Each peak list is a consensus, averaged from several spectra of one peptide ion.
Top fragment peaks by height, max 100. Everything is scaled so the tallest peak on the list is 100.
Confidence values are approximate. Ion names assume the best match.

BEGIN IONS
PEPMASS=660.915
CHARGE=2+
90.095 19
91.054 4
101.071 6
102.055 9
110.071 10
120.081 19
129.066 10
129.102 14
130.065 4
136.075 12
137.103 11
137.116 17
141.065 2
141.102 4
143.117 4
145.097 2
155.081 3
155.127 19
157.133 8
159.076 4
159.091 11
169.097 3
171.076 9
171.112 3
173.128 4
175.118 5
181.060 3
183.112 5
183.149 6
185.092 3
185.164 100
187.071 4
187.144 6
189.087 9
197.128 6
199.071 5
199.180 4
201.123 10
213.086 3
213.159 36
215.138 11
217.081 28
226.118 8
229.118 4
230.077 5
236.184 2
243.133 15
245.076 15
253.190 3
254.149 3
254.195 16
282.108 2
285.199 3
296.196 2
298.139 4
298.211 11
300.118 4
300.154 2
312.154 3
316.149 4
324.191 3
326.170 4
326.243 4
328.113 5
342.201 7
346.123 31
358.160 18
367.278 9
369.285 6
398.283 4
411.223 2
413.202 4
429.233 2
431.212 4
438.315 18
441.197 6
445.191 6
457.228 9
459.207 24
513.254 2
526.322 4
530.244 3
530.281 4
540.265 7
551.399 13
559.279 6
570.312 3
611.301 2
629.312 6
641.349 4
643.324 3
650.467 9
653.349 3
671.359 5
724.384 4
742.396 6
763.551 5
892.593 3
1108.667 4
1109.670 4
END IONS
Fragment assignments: 155.127 (y1) | 254.195 (y2) | 367.278 (y3) | 438.315 (y4) | 551.399 (y5) | 650.467 (y6) | 763.551 (y7) | 892.593 (y8) | 1108.667 (y10) | 213.159 (b2) | 429.233 (b4) | 671.359 (b6) | 137.116 (y1-H2O) | 236.184 (y2-H2O) | 296.196 (b3-H2O) | 411.223 (b4-H2O) | 540.265 (b5-H2O) | 653.349 (b6-H2O) | 185.164 (a2) | 298.139 (internal VTD-H2O) | 298.211 (internal IAL) | 316.149 (internal VTD) | 324.191 (internal ELV-H2O) | 326.243 (internal LVI) | 328.113 (internal TDE-H2O) | 342.201 (internal ELV) | 346.123 (internal TDE) | 358.160 (internal DEL) | 445.191 (internal VTDE) | 457.228 (internal DELV) | 459.207 (internal TDEL) | 102.055 (E immonium) | 1109.670 (y10 isotope)
Possible sequences:
- LVTDELVIALVK(+8.01), 0.99
Modified residues: a heavy SILAC label on K12; Share of listed intensity explained: 50%; Cleavages seen: 9 of 11; From protein: Adenylate kinase (adk, P69441); Residues: 58-69

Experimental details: Source species: Escherichia coli. The experiment used HCD for fragmentation.